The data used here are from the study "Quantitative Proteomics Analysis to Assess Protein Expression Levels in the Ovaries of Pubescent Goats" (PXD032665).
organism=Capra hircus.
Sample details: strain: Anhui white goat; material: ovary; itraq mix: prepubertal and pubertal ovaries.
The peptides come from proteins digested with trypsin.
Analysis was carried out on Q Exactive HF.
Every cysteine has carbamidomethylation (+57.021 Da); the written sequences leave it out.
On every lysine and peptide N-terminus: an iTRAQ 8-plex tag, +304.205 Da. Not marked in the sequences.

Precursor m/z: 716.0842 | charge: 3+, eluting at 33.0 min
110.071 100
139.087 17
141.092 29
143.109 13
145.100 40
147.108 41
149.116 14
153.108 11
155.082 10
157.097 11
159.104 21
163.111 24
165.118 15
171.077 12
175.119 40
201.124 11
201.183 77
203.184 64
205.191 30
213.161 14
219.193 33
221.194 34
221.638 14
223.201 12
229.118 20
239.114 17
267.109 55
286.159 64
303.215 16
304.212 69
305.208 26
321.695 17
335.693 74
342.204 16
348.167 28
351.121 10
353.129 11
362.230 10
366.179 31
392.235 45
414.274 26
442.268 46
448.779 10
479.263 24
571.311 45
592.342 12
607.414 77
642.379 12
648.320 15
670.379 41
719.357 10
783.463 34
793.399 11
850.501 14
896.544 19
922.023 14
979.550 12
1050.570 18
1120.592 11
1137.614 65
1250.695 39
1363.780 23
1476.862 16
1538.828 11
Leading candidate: HEVLLISAEQDKR
Posterior probability: 0.99
Mods: only the fixed ones | Theoretical neutral mass: 2145.2367 Da | Matched intensity: 54% | Bond coverage: 11 of 12 | Neutral mass: 2145.231 Da | Residues whose order the peaks leave open: Q10-D11
Ions assigned:
110.071 100 H immonium
139.087 17 n/a
141.092 29 n/a
143.109 13 n/a
145.100 40 n/a
147.108 41 n/a
149.116 14 n/a
153.108 11 n/a
155.082 10 n/a
157.097 11 n/a
159.104 21 n/a
163.111 24 n/a
165.118 15 n/a
171.077 12 n/a
175.119 40 y1
201.124 11 int IS
201.183 77 n/a
203.184 64 n/a
205.191 30 n/a
213.161 14 int VL
219.193 33 n/a
221.194 34 n/a
221.638 14 b1^2
223.201 12 n/a
229.118 20 int EV
239.114 17 n/a
267.109 55 n/a
286.159 64 b2^2
303.215 16 n/a
304.212 69 y2^2
305.208 26 n/a
321.695 17 n/a
335.693 74 b3^2
342.204 16 int EVL
348.167 28 n/a
351.121 10 n/a
353.129 11 n/a
362.230 10 n/a
366.179 31 n/a
392.235 45 b4^2
414.274 26 a1
442.268 46 b1
448.779 10 b5^2
479.263 24 n/a
571.311 45 b2
592.342 12 n/a
607.414 77 y2
642.379 12 a3
648.320 15 n/a
670.379 41 b3
719.357 10 n/a
783.463 34 b4
793.399 11 n/a
850.501 14 y4
896.544 19 b5
922.023 14 n/a
979.550 12 y5
1050.570 18 y6
1120.592 11 y7-17
1137.614 65 y7
1250.695 39 y8
1363.780 23 y9
1476.862 16 y10
1538.828 11 n/a